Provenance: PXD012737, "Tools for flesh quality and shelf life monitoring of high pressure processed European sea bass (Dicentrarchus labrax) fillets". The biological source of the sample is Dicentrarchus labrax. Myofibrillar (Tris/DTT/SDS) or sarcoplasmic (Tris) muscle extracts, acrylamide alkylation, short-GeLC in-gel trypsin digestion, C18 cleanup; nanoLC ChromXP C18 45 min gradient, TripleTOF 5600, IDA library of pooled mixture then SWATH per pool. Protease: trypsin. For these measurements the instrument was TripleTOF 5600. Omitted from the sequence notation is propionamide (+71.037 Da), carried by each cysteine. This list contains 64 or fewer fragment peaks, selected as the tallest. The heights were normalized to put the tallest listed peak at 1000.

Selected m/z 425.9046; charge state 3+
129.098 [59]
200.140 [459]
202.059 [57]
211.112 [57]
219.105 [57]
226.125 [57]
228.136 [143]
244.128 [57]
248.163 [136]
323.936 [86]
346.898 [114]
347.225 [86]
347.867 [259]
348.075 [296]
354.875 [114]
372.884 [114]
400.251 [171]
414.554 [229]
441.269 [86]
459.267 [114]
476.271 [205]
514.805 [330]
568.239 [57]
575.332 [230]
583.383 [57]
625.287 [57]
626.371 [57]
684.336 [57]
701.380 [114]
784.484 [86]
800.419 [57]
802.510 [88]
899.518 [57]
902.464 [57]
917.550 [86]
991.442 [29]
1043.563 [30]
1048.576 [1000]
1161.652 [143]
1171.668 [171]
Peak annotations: 248.16 y2, 347.23 y3, 476.27 y4, 575.33 y5, 802.51 y7, 459.27 y8++, 1048.58 y9, 1161.65 y10, 228.14 b2, 800.42 b7, 784.48 y7-H2O, 899.52 y8-H2O, 684.34 b6-NH3, 200.14 a2, 244.13 int. DK
Shortlist:
* NLMDKVVEVTK: 0.99
Chemical formula: C55H98N14O18S | Share of listed intensity explained: 51% | Backbone bonds with an ion: 8 of 10 | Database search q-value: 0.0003 | Protein match: Phosphoglycerate kinase (pgk1, A0A8C4IFY6) | Organism: Dicentrarchus labrax | Measured neutral mass: 1274.692 Da